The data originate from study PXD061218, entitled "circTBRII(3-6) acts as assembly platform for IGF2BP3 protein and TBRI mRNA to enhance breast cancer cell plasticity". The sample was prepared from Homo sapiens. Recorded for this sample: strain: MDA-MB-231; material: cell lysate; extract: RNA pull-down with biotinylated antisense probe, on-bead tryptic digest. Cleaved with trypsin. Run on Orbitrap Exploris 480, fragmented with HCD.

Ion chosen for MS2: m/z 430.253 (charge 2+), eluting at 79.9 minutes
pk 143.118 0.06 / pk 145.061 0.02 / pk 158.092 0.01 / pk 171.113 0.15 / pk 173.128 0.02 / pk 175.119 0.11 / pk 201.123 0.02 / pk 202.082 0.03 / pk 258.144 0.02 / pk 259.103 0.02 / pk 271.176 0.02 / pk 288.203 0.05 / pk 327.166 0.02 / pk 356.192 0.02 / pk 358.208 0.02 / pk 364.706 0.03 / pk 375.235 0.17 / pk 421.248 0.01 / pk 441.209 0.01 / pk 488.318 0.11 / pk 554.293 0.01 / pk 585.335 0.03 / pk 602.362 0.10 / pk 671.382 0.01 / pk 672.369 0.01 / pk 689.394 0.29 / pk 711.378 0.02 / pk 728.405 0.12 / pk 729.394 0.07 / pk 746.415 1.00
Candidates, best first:
1. IGSNLSIR 0.99
Calculated mass: 858.4923 Da; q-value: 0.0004; Residues the ladder does not order: none
Assignments:
175.12 → y1
288.20 → y2
375.24 → y3
488.32 → y4
602.36 → y5
689.39 → y6
746.42 → y7
171.11 → b2
258.14 → b3
158.09 → y1-NH3
271.18 → y2-NH3
358.21 → y3-NH3
585.34 → y5-NH3
671.38 → y6-H2O
672.37 → y6-NH3
728.41 → y7-H2O
729.39 → y7-NH3
364.71 → y7-H2O^2
554.29 → b6-H2O
143.12 → a2
421.25 → p-H2O^2
145.06 → int(GS)
173.13 → int(LS-CO)
201.12 → int(LS)
202.08 → int(SN)
259.10 → int(GSN)